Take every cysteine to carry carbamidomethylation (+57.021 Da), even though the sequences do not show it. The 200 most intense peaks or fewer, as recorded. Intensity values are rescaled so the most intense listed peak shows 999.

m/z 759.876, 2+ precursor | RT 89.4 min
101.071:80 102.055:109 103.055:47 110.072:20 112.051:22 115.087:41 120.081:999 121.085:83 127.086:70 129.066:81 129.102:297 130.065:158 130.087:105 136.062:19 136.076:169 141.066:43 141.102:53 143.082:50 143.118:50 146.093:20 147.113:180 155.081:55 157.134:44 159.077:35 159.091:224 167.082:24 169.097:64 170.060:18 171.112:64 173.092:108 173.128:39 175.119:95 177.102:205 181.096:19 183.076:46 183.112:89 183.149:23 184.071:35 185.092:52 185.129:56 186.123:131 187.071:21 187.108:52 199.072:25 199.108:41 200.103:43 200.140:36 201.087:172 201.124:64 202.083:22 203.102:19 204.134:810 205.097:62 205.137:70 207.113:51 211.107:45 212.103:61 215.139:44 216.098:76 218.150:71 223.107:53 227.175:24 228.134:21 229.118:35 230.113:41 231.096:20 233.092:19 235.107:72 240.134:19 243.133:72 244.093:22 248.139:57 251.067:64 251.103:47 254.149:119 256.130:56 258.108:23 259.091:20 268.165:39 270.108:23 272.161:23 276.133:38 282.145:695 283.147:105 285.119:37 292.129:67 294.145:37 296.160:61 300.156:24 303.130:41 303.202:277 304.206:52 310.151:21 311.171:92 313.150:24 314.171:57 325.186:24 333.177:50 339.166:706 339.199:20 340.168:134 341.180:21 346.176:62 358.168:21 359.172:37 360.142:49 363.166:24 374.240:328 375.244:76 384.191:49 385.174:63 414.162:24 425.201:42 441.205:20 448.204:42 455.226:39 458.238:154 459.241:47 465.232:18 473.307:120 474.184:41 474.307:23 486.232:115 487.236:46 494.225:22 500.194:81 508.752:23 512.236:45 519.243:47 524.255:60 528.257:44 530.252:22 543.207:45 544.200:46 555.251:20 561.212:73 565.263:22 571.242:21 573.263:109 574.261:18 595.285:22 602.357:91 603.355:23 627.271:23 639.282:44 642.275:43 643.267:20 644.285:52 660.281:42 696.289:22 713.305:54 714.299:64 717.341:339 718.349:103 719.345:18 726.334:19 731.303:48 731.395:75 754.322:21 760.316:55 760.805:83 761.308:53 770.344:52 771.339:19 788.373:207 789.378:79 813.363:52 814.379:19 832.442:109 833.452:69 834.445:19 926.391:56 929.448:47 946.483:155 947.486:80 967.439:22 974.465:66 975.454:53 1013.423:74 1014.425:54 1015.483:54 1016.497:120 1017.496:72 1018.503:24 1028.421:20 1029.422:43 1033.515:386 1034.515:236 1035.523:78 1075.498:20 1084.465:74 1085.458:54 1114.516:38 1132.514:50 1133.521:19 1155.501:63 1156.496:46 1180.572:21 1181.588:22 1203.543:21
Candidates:
  (pyro)-QVAGFSNTEEVAVGK (99%)
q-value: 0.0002
Source protein: DJ-1/PfpI domain-containing protein (D9Q98_009640, A0A9D4YSL4)
Taxon: Chlorella vulgaris
Matched peaks: y1 = 147.113, y2 = 204.134, y3 = 303.202, y4 = 374.240, y5 = 473.307, y7 = 731.395, y8 = 832.442, y9 = 946.483, y10 = 1033.515, b2 = 211.107, b3 = 282.145, b4 = 339.166, b5 = 486.232, b6 = 573.263, y1-H2O = 129.102, y1-NH3 = 130.087, y2-H2O = 186.123, y2-NH3 = 187.108, y9-NH3 = 929.448, y9-NH3++ = 465.232, y10-NH3 = 1016.497, y10-NH3++ = 508.752, b6-H2O = 555.251, b8-H2O = 770.344, b10-NH3 = 1029.422, a2 = 183.112, a3 = 254.149, a4 = 311.171, a5 = 458.238, int. AG = 129.066, int. VA-CO = 143.118, int. VA = 171.112, int. GF-CO = 177.102, int. SN-H2O = 184.071, int. EV-CO = 201.124, int. SN = 202.083, int. TE-CO = 203.102, int. GF = 205.097, int. FS-CO = 207.113, int. NT = 216.098, int. VAG = 228.134, int. EV = 229.118, int. TE = 231.096, int. FS = 235.107, int. EE = 259.091, int. AGF = 276.133, int. SNT-H2O = 285.119, int. GFS = 292.129, int. EVA = 300.156, int. SNT = 303.130, int. TEE = 360.142, int. AGFS = 363.166, int. NTEE = 474.184, imm Q = 101.071, imm E = 102.055, imm F = 120.081, imm F isotope = 121.085, y2 isotope = 205.137, b3 isotope = 283.147, y3 isotope = 304.206, b4 isotope = 340.168, y4 isotope = 375.244, a5 isotope = 459.241, y5 isotope = 474.307, b5 isotope = 487.236, b6 isotope = 574.261, y8 isotope = 833.452, y9 isotope = 947.486, y10-NH3 isotope = 1017.496, y10-NH3 2nd isotope = 1018.503, y10 isotope = 1034.515, y10 2nd isotope = 1035.523

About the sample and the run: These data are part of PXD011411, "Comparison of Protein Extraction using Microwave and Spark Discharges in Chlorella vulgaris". In terms of species, the sample is from Chlorella vulgaris. Conditions of this sample: material: whole cells; treatment: spark discharge; extract: pellet; time: directly processed. Proteins were proteolysed with trypsin. The mass spectrometer used was Q Exactive, with HCD as the fragmentation method.